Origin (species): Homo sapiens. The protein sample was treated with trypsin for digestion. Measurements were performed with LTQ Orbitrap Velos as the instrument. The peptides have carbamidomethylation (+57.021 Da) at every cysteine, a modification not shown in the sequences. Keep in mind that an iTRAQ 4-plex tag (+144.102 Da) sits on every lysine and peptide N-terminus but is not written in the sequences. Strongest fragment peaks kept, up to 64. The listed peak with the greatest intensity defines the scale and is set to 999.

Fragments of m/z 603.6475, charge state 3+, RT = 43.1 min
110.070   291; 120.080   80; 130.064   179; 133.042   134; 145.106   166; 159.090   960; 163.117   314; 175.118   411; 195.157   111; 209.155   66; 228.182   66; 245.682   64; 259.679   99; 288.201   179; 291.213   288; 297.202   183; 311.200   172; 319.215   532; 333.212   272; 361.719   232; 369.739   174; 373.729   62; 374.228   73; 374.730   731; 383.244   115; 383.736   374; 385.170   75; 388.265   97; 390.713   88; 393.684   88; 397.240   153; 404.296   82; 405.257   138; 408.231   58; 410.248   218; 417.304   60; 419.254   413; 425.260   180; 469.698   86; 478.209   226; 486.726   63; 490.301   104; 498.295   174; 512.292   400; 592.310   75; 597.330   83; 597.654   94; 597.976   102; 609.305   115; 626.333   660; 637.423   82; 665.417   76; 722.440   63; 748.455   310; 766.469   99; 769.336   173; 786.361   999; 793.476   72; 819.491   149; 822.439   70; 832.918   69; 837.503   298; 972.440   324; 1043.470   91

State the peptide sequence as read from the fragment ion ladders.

The precursor appears at m/z 603.6475 with charge 3+; its neutral mass is 1807.921 Da.

The y ladder begins at 19.018 (water plus a proton) and is read from the C-terminus:
y1 175.118: +156.100 = R
y2 288.201: +113.083 = L/I
y3 425.260: +137.059 = H
y4 512.292: +87.032 = S
y5 626.333: +114.041 = N
y6 786.361: +160.028 = C(+57.02)
y7 972.440: +186.079 = W
y8 1043.470: +71.030 = A
Intact peptide (MH+) less the final y ion: 765.46 = an unassigned stretch

With a proton (1.007) as the starting point, the b ladder from the N-terminus reads:
b1 417.304: +416.297 = K(+144.10) with the terminal +144.10
b3 665.417: +248.113 = a gap that could be F + T
b4 766.469: +101.052 = T
b5 837.503: +71.034 = A

The steps fix K{248.113}TAWCNSHLR, where a mass stands for residues that they leave open. L = Leu or Ile.

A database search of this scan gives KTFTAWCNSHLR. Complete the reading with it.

- TF: calculated 248.116, observed 248.113
Total: 1807.940 Da calculated, 1807.921 Da from the precursor.

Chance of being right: 90%
Fragment assignments:
786.36	y6
159.09	W immonium
374.73	b4-H2O++
626.33	y5
419.25	b5++
175.12	y1
512.29	y4
383.74	b4++
972.44	y7
748.46	b4-H2O
837.50	b5
110.07	H immonium
333.21	b3++
478.21	y7-NH3++
410.25	b5-H2O++
425.26	y3
288.20	y2
769.34	y6-NH3
819.49	b5-H2O
133.04	C(cam) immonium
609.31	y5-NH3
597.98	prec-NH3+++
259.68	b2++
766.47	b4
1043.47	y8
393.68	y6++
637.42	a3
120.08	F immonium
665.42	b3
592.31	b7++
385.17	y6-NH3++
209.16	b1++
486.73	y7++
417.30	b1
408.23	y3-NH3